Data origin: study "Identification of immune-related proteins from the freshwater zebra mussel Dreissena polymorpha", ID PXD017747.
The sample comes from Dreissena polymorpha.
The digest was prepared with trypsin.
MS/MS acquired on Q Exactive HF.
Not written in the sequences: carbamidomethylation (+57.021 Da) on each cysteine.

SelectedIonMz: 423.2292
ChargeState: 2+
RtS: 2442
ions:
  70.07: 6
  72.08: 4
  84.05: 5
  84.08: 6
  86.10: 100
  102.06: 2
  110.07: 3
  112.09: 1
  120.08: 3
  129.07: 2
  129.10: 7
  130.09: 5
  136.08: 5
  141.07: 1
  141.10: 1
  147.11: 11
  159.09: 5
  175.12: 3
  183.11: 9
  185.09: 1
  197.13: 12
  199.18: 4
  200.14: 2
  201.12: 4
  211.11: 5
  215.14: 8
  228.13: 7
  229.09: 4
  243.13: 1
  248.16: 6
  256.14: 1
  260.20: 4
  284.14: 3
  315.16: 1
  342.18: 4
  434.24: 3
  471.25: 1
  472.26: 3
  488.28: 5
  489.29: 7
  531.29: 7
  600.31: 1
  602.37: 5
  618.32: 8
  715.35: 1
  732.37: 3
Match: LNSPWTK (0.99)
Modifications: none
Calculated mass: 844.4443 Da
Error: -0.5 ppm
Bond coverage: 6 of 6
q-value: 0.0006
Species: Dreissena polymorpha
Observed mass: 844.444 Da
Order not shown by the fragments: none
Fragment assignments:
L/I immonium: 86.10
y_1: 147.11
y_5: 618.32
y_4: 531.29
y_1-H2O: 129.10
b_2: 228.13
K-NH3 immonium: 84.08
P immonium: 70.07
y_2: 248.16
b_2-NH3: 211.11
y_1-NH3: 130.09
W immonium: 159.09
y_3: 434.24
y_6: 732.37
internal PW: 284.14
a_2: 200.14
y_6-NH3: 715.35
y_5-H2O: 600.31
internal PW-CO: 256.14
internal SP: 185.09
b_3: 315.16